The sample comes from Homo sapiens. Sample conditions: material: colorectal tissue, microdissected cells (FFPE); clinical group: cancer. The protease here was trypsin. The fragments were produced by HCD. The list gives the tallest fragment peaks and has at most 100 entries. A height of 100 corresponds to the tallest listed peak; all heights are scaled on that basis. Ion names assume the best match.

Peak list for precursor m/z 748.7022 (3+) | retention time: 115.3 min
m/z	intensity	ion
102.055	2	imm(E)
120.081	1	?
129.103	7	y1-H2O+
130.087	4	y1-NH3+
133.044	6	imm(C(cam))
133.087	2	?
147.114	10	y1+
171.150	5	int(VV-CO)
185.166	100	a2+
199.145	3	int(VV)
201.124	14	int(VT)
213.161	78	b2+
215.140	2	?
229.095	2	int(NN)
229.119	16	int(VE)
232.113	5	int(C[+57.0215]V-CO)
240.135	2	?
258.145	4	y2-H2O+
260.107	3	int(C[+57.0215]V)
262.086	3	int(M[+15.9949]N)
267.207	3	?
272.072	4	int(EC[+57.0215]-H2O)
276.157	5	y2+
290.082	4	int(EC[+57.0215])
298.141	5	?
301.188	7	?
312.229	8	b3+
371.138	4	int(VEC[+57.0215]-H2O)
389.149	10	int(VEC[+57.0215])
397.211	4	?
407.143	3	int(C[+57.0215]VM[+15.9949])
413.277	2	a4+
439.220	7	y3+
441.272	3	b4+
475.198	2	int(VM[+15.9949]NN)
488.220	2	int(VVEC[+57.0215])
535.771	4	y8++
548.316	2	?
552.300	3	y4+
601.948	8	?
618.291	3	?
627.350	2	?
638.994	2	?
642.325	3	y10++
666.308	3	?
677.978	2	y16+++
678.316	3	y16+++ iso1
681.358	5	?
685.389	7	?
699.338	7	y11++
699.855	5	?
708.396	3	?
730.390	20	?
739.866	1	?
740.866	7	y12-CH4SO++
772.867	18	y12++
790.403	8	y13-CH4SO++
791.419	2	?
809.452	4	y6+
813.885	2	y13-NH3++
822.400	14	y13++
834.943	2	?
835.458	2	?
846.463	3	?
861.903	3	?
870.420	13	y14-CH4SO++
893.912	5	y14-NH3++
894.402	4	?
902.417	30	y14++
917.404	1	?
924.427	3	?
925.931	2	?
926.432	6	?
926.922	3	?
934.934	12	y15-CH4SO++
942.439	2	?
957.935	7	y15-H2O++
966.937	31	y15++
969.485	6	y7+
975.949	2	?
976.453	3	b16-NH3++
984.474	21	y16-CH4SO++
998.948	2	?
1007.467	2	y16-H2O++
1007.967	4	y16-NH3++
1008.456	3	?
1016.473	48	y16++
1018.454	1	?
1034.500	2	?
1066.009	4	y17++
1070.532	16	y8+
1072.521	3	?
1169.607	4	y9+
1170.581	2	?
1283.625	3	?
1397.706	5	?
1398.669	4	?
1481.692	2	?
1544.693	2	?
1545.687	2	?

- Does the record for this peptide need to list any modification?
  Yes, it carries carbamidomethylation on C5, oxidation on M7 and carbamidomethylation on C12.

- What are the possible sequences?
  - LVVEC[+57.0215]VM[+15.9949]NNVTC[+57.0215]TRIYEK, near certain, 99%